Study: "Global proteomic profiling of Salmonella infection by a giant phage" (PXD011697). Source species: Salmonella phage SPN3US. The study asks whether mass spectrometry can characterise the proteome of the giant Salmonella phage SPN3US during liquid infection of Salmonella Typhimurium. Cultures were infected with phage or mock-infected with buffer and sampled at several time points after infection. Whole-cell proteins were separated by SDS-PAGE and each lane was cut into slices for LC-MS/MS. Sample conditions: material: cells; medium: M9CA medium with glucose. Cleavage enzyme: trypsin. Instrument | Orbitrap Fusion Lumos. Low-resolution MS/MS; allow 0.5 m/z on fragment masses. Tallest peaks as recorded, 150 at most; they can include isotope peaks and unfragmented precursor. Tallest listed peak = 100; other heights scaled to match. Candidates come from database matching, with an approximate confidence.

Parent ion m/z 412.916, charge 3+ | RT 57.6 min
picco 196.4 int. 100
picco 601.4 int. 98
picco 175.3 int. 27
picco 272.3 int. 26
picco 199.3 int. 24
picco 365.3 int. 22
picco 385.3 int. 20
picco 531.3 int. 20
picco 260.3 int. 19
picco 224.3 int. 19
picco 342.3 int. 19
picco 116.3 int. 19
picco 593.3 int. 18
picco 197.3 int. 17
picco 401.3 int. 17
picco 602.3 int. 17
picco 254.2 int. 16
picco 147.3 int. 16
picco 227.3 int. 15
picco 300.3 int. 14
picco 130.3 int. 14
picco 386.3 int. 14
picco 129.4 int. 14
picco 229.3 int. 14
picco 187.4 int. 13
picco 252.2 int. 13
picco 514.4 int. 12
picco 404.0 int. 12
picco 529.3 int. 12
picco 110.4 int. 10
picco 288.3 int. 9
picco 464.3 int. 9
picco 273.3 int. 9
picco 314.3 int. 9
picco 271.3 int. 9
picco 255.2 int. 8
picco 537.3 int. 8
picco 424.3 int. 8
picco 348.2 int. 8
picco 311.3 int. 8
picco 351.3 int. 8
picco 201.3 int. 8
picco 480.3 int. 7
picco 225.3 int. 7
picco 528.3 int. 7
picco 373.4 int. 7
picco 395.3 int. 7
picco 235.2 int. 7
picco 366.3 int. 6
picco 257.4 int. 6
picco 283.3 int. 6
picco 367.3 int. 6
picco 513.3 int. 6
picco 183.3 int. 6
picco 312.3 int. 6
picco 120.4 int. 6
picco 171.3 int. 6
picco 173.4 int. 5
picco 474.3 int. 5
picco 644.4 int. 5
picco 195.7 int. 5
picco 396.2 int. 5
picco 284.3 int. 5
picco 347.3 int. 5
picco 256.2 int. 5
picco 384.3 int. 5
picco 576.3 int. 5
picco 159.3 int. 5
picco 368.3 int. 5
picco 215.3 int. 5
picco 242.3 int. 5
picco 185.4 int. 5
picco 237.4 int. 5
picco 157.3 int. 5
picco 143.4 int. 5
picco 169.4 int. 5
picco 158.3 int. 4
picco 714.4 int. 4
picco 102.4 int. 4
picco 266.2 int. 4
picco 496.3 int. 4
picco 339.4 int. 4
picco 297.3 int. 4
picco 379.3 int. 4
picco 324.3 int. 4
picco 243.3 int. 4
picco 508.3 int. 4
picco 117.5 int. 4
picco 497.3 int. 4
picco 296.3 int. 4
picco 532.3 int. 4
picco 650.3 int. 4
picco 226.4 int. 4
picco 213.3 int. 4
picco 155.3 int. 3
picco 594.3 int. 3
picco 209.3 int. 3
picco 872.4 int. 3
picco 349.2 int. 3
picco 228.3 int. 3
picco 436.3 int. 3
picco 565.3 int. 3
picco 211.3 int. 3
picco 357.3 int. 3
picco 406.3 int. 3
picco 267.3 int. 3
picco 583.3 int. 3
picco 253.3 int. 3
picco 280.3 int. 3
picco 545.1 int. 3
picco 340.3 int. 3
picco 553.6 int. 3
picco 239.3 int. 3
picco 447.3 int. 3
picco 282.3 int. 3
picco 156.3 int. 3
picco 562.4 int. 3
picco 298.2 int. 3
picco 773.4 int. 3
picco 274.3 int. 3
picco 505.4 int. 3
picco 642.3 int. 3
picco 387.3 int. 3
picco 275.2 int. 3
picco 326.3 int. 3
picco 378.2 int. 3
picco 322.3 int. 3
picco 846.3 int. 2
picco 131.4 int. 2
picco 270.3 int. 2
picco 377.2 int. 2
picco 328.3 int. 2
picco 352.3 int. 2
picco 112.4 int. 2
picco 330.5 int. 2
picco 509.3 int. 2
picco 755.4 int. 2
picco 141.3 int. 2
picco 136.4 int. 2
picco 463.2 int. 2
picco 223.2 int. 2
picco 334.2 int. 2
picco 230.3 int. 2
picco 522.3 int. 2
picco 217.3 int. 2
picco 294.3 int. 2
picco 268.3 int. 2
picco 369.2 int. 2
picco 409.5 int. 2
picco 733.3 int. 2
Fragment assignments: 110.4 [Imm-H], 147.3 [y1], 187.4 [y3^2+], 260.3 [y2], 288.3 [b5-H2O^2+], 365.3 [b3], 366.3 [b3 13C], 464.3 [b4], 531.3 [y5], 532.3 [y5 13C], 593.3 [b5], 594.3 [b5 13C]
Top hit: LNHVEIGTILK
How sure: 99%
Mods: none
Molecular formula: C56H97N15O16
Calculated monoisotopic mass: 1235.7238 Da
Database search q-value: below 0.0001
Stretches of unproven order: L1-H3, G7-T8